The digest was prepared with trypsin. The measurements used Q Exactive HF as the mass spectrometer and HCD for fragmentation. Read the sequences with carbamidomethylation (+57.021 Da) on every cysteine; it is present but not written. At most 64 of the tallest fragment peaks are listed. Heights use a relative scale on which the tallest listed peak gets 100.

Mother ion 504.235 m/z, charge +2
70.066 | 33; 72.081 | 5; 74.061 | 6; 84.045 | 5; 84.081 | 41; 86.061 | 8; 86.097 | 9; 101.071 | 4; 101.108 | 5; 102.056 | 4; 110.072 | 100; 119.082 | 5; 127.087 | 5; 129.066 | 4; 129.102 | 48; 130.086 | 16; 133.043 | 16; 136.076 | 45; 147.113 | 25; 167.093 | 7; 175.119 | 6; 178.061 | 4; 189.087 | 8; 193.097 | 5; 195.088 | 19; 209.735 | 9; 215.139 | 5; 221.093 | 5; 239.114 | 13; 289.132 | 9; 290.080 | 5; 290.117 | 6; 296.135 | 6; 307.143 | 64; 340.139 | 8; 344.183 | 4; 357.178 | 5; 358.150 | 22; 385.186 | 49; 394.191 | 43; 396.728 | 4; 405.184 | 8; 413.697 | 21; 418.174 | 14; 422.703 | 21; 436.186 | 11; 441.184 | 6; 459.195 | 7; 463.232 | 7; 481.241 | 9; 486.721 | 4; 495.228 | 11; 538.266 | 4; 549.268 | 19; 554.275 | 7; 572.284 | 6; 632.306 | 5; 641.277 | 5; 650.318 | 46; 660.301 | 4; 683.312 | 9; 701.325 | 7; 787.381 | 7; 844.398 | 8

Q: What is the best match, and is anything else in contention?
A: YGHTLECK
Match probability: 0.99

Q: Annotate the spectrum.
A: 74.061 is imm T, 84.045 is imm E-H2O, 84.081 is imm K-NH3, 86.097 is imm L/I, 101.108 is imm K, 102.056 is imm E, 110.072 is imm H, 129.102 is y(1)-H2O, 130.086 is y(1)-NH3, 133.043 is imm C(cam), 136.076 is imm Y, 147.113 is y(1), 167.093 is int GH-CO, 193.097 is a(2), 195.088 is int GH, 215.139 is int TL, 221.093 is b(2), 239.114 is int HT, 289.132 is y(2)-H2O, 290.080 is int EC, 290.117 is y(2)-NH3, 296.135 is int GHT, 307.143 is y(2), 340.139 is b(3)-H2O, 344.183 is int TLE, 358.150 is b(3), 385.186 is y(6)-H2O++, 394.191 is y(6)++, 413.697 is y(7)-H2O++, 418.174 is y(3)-H2O, 422.703 is y(7)++, 436.186 is y(3), 441.184 is b(4)-H2O, 459.195 is b(4), 481.241 is int HTLE, 495.228 is precursor-H2O++, 549.268 is y(4), 554.275 is b(5)-H2O, 572.284 is b(5), 632.306 is y(5)-H2O, 650.318 is y(5), 683.312 is b(6)-H2O, 701.325 is b(6), 787.381 is y(6), 844.398 is y(7)

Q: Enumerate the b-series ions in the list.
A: b2, b3, b4, b5 and b6.

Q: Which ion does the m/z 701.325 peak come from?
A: The ion b(6) gives the peak at m/z 701.325; it corresponds to the first 6 residues (YGHTLE), charge 1+.

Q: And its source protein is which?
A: Thiol proteinase inhibitor (KNG1, A0A384D9F9, Ursus maritimus), residues 343 to 350.